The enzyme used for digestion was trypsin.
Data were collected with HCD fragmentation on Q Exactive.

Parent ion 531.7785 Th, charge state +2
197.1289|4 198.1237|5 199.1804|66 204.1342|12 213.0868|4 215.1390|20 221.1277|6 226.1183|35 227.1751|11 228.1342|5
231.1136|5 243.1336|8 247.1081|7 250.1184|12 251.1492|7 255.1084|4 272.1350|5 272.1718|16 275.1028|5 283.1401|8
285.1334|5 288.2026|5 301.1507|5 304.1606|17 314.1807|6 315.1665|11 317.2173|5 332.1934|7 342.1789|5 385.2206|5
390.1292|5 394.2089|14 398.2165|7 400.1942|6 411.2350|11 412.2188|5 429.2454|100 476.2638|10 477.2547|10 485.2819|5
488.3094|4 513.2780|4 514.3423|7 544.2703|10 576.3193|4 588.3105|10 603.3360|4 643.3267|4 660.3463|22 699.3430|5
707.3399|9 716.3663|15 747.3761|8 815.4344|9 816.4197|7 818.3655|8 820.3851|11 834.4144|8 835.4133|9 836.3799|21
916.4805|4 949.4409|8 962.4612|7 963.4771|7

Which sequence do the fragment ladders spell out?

Taking the precursor at m/z 531.7785 with its charge of 2+, we get a neutral mass of 1061.542 Da.

y ions, from the C-terminus, starting at water plus a proton (19.018):
y2 204.1342: +185.1164 = possibly G + K (order not shown)
y3 332.1934: +128.0592 = Q
y4 429.2454: +97.0520 = P
y5 544.2703: +115.0249 = D
y6 707.3399: +163.0696 = Y
y7 836.3799: +129.0400 = E
Between the last y ion and the whole peptide (MH+): 226.17 = a gap consistent with L/I + L/I

What the steps support is {226.17}EYDPQ{185.1164}; they leave the rest open.

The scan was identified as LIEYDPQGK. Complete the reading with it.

Gap 226.17 -> LI (226.168)
Gap 185.1164 -> GK (185.116)
Total: 1061.539 Da calculated, 1061.542 Da from the precursor.

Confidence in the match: 0.99
Annotation: 204.1342 is y2 | 332.1934 is y3 | 429.2454 is y4 | 544.2703 is y5 | 707.3399 is y6 | 836.3799 is y7 | 227.1751 is b2 | 314.1807 is y3-H2O | 315.1665 is y3-NH3 | 411.2350 is y4-H2O | 412.2188 is y4-NH3 | 818.3655 is y7-H2O | 199.1804 is a2 | 283.1401 is int PQG
Likely co-fragmented peptide: FTVQEVQGR/2 at m/z 532.28, with 588.3105 is y5 | 716.3663 is y6 | 815.4344 is y7 | 916.4805 is y8